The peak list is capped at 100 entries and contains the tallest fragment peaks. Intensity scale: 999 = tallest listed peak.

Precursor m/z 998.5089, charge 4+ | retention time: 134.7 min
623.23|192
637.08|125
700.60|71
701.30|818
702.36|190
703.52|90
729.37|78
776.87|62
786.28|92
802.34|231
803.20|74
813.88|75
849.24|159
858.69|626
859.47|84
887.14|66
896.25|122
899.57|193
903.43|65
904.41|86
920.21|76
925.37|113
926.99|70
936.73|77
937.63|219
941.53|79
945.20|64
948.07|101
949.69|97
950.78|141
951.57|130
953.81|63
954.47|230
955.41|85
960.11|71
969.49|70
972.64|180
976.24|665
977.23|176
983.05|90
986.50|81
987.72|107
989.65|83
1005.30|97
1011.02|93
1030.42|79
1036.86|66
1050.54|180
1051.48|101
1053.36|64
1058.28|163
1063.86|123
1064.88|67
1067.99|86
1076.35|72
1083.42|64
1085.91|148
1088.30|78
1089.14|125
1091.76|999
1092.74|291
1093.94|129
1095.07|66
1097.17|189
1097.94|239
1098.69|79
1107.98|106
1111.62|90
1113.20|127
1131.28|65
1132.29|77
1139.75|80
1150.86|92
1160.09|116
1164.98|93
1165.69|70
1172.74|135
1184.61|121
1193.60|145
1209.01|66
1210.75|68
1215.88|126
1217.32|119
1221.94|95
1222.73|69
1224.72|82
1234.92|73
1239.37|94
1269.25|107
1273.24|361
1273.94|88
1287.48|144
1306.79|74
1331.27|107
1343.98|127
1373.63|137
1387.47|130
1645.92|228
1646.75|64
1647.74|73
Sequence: no confident match
Observed mass: 3990.006 Da

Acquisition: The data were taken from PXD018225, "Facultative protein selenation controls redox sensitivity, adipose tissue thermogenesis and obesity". organism=Mus musculus. Protease: trypsin. Fragmentation by CID; spectra measured on LTQ Orbitrap Velos. Fragment m/z values are accurate only to about 0.5.